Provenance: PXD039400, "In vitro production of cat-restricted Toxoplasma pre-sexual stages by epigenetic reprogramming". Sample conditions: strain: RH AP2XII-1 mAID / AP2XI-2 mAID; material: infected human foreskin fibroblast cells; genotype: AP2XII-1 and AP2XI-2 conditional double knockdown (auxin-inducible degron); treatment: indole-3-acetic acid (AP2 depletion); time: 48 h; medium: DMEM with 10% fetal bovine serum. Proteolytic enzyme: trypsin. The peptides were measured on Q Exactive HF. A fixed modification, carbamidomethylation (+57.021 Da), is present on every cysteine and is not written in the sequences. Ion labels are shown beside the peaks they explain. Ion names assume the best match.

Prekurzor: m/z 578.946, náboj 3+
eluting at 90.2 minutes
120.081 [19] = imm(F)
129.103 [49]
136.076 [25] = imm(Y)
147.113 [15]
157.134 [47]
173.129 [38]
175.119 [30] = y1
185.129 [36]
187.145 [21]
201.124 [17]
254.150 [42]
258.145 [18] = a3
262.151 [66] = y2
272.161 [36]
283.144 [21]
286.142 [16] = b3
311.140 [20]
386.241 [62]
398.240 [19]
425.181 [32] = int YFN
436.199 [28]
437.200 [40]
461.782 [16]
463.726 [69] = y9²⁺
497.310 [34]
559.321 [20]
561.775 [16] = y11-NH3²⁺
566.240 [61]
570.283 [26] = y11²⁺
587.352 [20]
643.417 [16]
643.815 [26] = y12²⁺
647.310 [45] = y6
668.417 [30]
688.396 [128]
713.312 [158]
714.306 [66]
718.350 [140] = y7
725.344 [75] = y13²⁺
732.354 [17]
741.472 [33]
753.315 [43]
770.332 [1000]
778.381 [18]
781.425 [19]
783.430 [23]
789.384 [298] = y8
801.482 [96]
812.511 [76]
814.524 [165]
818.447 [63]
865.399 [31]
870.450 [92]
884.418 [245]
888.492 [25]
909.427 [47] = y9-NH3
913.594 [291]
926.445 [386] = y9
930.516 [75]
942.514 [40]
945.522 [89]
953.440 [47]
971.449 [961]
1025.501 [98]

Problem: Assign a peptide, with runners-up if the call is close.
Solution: {"DGIYFNVHAANVGDSR": "confident"}

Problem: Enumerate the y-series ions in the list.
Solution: y1, y2, y6, y7, y8, y9, y11, y12 and y13.

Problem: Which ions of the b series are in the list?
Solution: b3.